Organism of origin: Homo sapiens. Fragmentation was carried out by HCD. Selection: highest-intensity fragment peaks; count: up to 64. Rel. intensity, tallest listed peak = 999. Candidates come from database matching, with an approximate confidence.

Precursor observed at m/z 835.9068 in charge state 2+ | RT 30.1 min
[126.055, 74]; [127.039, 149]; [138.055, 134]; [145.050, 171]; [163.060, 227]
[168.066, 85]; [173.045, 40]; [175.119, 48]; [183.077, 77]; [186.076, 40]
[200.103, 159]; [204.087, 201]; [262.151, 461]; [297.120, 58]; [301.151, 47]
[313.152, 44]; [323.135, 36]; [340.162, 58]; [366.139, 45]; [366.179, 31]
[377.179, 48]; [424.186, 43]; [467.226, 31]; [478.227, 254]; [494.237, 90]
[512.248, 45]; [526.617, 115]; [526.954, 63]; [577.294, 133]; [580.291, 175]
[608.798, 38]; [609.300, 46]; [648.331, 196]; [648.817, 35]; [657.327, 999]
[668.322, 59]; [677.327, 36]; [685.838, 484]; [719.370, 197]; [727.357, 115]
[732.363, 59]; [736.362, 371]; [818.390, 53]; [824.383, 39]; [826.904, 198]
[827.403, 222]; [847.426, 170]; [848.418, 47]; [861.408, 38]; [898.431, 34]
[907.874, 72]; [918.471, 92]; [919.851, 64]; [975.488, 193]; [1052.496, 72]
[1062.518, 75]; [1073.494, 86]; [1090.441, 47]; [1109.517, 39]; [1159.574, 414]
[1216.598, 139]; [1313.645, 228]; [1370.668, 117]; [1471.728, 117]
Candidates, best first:
1) AQTGPGPSGAQAAVTDSR | 99%
PTMs: none
Calculated monoisotopic mass: 1669.8020 Da
Precursor error: -1.8 ppm
Source protein: Protocadherin alpha-C2 (PCDHAC2, Q9Y5I4)
Protein's organism: Homo sapiens
Peak identities:
175.12 → y(1)
262.15 → y(2)
377.18 → y(3)
478.23 → y(4)
577.29 → y(5)
648.33 → y(6)
719.37 → y(7)
847.43 → y(8)
918.47 → y(9)
975.49 → y(10)
1062.52 → y(11)
1159.57 → y(12)
580.29 → y(12)++
1216.60 → y(13)
608.80 → y(13)++
1313.65 → y(14)
657.33 → y(14)++
1370.67 → y(15)
685.84 → y(15)++
1471.73 → y(16)
736.36 → y(16)++
200.10 → b(2)
301.15 → b(3)
512.25 → b(6)
609.30 → b(7)
648.82 → y(14)-NH3++
677.33 → y(15)-NH3++
727.36 → y(16)-H2O++
183.08 → b(2)-NH3
340.16 → b(4)-H2O
494.24 → b(6)-H2O
826.90 → parent-H2O++
827.40 → parent-NH3++
313.15 → TGPG internal
467.23 → PGPSGA internal